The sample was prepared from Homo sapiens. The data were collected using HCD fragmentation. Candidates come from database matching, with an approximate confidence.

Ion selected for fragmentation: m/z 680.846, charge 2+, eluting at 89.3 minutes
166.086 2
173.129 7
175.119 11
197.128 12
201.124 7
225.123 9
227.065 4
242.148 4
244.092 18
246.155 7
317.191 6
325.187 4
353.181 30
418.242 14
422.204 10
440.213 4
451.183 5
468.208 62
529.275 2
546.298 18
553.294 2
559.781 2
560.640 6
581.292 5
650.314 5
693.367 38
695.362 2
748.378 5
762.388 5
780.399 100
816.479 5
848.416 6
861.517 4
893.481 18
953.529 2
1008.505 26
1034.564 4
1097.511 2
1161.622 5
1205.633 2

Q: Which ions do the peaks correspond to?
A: int(LS-CO) at 173.129, y1 at 175.119, a2 at 197.128, int(LS) at 201.124, b2 at 225.123, int(LQ) at 242.148, int(QD) at 244.092, y2 at 246.155, y3 at 317.191, a3 at 325.187, b3 at 353.181, y4 at 418.242, a4 at 440.213, b4-NH3 at 451.183, b4 at 468.208, y5-NH3 at 529.275, y5 at 546.298, a5 at 553.294, y10-H2O^2 at 559.781, b5 at 581.292, b6-H2O at 650.314, y6 at 693.367, y7-H2O at 762.388, y7 at 780.399, y8 at 893.481, y9 at 1008.505

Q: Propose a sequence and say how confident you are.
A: (-17.03)-QLQDLSFQTAAR, 0.99

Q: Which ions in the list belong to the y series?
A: y1, y2, y3, y4, y5, y6, y7, y8 and y9.

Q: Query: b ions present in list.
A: b2, b3, b4 and b5.

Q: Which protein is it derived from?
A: UDP-glucose:glycoprotein glucosyltransferase 1 (UGGT1, Q9NYU2), residues 322 to 333.